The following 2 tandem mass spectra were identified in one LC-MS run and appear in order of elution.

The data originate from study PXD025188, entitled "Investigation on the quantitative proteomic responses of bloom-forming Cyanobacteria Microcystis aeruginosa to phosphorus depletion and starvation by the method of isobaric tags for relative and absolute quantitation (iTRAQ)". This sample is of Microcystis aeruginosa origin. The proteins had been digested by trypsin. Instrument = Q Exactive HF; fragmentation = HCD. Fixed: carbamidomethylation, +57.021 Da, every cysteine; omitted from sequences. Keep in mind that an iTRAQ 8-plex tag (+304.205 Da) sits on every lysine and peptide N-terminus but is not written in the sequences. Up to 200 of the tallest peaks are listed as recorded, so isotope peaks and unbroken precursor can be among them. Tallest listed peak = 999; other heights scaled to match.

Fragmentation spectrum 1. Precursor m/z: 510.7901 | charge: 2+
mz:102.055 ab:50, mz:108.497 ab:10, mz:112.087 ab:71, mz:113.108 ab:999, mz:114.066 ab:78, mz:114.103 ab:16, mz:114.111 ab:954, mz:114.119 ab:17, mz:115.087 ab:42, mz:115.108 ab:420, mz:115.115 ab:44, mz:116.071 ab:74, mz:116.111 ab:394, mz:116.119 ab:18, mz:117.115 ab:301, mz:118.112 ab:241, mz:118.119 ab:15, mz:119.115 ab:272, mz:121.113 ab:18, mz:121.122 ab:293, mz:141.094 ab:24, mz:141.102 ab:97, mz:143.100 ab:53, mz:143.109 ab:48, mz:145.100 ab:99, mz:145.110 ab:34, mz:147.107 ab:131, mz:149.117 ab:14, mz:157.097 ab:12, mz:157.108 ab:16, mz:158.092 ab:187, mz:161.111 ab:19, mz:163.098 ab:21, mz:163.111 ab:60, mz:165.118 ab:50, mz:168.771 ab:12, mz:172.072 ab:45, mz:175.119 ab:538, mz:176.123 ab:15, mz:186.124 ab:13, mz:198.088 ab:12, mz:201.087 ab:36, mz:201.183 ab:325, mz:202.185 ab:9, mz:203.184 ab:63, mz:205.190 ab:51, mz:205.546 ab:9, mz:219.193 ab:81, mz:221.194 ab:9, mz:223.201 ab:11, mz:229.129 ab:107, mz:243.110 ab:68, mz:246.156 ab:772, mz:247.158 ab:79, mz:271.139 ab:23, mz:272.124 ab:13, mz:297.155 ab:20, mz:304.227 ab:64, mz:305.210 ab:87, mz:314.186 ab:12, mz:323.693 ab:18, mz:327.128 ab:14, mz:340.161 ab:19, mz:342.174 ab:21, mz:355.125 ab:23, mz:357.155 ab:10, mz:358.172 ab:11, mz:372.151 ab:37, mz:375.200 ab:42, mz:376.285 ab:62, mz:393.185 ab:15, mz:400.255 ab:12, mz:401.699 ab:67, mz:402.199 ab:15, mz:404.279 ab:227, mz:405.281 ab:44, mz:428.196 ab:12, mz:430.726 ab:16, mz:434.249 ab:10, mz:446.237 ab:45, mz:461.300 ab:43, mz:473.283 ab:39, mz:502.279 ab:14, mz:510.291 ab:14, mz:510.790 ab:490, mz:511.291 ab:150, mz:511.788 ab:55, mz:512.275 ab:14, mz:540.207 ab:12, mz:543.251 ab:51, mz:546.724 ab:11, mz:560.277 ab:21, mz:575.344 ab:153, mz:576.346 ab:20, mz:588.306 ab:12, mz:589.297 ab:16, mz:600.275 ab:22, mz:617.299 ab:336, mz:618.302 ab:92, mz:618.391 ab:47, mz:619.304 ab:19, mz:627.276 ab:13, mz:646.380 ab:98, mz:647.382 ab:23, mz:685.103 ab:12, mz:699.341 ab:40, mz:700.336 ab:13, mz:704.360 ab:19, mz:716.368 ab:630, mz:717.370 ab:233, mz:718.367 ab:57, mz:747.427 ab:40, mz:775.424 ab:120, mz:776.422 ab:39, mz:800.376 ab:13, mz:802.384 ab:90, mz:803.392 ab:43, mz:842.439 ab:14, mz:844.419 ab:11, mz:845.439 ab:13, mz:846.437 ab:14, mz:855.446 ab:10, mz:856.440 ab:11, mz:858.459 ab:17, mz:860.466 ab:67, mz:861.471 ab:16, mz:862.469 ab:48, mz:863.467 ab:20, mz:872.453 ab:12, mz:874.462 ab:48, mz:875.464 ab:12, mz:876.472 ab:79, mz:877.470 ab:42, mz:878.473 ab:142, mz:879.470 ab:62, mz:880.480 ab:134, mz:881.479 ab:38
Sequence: VGNAEAR
Match probability: 99%
Peak annotations: {"102.055": "imm. E", "112.087": "imm. R-NH3", "113.108": "tag reporter", "114.103": "tag reporter", "114.111": "tag reporter", "114.119": "tag reporter", "115.108": "tag reporter", "115.115": "tag reporter", "116.111": "tag reporter", "116.119": "tag reporter", "117.115": "tag reporter", "118.112": "tag reporter", "118.119": "tag reporter", "119.115": "tag reporter", "121.113": "tag reporter", "121.122": "tag reporter", "157.108": "y1-H2O", "158.092": "y1-NH3", "172.072": "int GN", "175.119": "y1", "176.123": "y1 isotope", "201.087": "int AE", "229.129": "y2-NH3", "243.110": "int GNA", "246.156": "y2", "247.158": "y2 isotope", "272.124": "int AEA", "305.210": "intact tag", "358.172": "y3-NH3", "372.151": "int GNAE", "375.200": "y3", "376.285": "a1", "404.279": "b1", "405.281": "b1 isotope", "446.237": "y4", "461.300": "b2", "502.279": "parent-NH3++", "510.790": "parent++", "511.291": "parent++ isotope", "511.788": "parent++ 2nd isotope", "543.251": "y5-NH3", "560.277": "y5", "575.344": "b3", "576.346": "b3 isotope", "600.275": "y6-NH3", "617.299": "y6", "618.302": "y6 isotope", "618.391": "a4", "619.304": "y6 2nd isotope", "646.380": "b4", "647.382": "b4 isotope", "747.427": "a5", "775.424": "b5", "776.422": "b5 isotope"}

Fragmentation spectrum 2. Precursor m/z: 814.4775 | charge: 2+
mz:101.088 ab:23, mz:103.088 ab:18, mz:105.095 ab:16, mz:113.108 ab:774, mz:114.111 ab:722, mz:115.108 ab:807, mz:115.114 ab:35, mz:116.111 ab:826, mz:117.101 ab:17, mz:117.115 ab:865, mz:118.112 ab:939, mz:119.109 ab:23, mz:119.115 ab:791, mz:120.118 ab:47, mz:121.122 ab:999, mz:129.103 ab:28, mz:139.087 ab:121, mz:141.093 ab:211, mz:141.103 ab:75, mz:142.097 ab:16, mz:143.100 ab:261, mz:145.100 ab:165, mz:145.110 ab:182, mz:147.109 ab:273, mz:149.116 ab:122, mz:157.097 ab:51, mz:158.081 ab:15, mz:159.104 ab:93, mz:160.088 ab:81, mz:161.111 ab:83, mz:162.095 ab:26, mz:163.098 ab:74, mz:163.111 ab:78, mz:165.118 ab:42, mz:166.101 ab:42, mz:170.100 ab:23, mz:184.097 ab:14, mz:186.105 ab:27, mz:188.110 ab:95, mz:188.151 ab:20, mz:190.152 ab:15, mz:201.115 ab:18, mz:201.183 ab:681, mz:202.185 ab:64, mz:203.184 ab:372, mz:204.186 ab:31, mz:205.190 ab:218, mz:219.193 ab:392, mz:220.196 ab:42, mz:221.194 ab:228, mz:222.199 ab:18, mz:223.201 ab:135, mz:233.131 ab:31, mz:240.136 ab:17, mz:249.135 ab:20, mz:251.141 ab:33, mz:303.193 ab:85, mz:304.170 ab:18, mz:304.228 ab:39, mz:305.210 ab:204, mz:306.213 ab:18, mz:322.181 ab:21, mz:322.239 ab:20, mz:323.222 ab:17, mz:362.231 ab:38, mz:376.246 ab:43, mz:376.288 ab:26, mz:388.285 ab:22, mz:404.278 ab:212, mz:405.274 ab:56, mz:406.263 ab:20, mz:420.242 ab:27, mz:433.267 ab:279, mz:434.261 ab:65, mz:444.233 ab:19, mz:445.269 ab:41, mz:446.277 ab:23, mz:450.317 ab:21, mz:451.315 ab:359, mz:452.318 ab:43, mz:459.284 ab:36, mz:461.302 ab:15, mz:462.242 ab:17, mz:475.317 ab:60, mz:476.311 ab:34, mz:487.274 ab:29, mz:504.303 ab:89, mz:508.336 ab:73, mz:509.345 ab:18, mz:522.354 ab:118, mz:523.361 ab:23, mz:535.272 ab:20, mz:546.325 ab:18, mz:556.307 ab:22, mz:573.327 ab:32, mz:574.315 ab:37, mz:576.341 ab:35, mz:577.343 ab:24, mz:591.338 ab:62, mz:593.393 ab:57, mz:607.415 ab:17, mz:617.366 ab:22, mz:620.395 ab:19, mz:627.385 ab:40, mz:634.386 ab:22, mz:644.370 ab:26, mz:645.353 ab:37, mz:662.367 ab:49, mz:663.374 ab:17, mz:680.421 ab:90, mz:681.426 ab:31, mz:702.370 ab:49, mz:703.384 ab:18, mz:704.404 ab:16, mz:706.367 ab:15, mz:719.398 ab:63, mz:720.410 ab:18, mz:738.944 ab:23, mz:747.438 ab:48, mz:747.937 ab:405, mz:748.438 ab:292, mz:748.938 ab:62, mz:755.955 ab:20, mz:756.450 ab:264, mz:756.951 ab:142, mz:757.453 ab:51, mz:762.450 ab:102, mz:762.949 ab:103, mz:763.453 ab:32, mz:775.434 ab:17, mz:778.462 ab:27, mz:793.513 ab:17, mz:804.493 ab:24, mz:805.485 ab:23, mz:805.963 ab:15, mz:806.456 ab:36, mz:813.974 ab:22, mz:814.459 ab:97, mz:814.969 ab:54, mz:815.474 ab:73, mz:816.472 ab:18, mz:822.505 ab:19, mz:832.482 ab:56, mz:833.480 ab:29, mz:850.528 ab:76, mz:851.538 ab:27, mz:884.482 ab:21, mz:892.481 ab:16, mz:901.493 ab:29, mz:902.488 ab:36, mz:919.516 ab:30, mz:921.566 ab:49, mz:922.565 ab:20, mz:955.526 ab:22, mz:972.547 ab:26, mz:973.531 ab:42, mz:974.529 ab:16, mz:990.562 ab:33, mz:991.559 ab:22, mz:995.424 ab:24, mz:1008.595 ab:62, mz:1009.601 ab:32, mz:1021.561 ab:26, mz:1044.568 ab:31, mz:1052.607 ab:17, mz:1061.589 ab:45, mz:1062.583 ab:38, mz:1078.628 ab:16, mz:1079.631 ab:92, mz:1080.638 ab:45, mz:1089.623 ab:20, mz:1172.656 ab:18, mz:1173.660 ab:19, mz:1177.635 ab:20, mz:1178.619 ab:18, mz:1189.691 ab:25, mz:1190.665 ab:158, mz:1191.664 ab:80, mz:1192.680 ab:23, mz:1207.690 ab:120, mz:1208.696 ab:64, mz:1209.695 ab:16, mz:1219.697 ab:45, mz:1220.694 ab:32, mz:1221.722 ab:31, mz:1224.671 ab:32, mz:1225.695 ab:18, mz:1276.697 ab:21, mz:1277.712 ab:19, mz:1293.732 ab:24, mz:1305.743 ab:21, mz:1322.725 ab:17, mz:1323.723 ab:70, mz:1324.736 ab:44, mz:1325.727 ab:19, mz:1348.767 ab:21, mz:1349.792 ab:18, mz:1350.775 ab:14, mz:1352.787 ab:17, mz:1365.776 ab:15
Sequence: VATTETNVGK
Match probability: 90%
Peak annotations: {"113.108": "tag reporter", "114.111": "tag reporter", "115.108": "tag reporter", "115.114": "tag reporter", "116.111": "tag reporter", "117.101": "tag reporter", "117.115": "tag reporter", "118.112": "tag reporter", "119.109": "tag reporter", "119.115": "tag reporter", "120.118": "tag reporter", "121.122": "tag reporter", "305.210": "intact tag", "306.213": "intact tag isotope", "376.288": "a1", "404.278": "b1", "451.315": "y1", "452.318": "y1 isotope", "475.317": "b2", "508.336": "y2", "607.415": "y3", "778.462": "a5", "804.493": "y5-H2O", "805.485": "parent-H2O++", "805.963": "parent-NH3++", "806.456": "b5", "822.505": "y5", "1021.561": "b7", "1052.607": "y7", "1177.635": "b9", "1224.671": "y9"}